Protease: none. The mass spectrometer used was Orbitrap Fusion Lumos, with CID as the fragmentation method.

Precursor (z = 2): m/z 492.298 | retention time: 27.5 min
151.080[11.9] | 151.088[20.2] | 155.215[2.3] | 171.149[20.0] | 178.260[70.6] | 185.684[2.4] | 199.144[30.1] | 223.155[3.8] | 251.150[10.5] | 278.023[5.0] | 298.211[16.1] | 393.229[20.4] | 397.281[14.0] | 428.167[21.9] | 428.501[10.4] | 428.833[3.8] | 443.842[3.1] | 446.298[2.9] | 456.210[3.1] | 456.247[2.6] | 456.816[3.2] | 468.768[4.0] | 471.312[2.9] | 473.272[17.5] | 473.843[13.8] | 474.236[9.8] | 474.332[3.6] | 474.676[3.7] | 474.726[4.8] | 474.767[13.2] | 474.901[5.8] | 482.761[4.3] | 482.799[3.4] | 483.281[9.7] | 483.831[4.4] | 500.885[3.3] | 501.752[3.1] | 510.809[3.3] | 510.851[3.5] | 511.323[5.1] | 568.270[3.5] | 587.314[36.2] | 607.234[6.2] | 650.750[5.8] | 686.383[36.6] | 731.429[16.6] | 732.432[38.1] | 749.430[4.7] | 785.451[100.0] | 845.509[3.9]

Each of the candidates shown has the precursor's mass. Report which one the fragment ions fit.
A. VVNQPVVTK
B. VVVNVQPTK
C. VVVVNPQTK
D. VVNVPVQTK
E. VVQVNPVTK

C, which is VVVVNPQTK. Matched b and y ions stand at 4 for A, 7 for B, 9 for C, 3 for D and 3 for E.

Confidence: very strong
What each peak is: 473.272 is y4, 587.314 is y5, 686.383 is y6, 785.451 is y7, 393.229 is y7 2+, 199.144 is b2, 298.211 is b3, 397.281 is b4, 511.323 is b5, 456.247 is y4-NH3, 171.149 is a2